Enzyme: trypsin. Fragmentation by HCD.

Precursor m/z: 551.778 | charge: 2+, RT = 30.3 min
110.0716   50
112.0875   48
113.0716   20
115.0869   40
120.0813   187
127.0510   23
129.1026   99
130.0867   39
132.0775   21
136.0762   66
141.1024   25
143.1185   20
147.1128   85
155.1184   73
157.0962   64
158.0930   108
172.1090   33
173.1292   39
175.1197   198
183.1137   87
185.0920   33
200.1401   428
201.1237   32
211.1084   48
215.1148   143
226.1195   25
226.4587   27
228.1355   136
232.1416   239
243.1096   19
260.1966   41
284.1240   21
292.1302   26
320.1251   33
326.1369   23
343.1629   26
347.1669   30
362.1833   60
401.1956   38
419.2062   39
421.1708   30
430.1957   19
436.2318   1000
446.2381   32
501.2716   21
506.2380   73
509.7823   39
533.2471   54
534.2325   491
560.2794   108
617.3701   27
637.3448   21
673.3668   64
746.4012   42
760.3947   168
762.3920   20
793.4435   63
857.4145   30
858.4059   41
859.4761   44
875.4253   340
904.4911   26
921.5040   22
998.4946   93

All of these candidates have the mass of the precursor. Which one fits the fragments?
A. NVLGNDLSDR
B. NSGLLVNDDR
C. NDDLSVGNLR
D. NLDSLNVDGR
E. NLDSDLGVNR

NLDSLNVDGR, labeled D. Matching b and y ions: 1 for A, 1 for B, 1 for C, 11 for D and 7 for E.

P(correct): 0.99
Fragment ions: 112.0875 R-NH3 immonium; 158.0930 y1-NH3; 175.1197 y1; 200.1401 a2; 211.1084 b2-NH3; 215.1148 y2-NH3; 228.1355 b2; 232.1416 y2; 326.1369 b3-NH3; 343.1629 b3; 347.1669 y3; 430.1957 b4; 446.2381 y4; 560.2794 y5; 673.3668 y6; 760.3947 y7; 857.4145 y8-H2O; 858.4059 y8-NH3; 875.4253 y8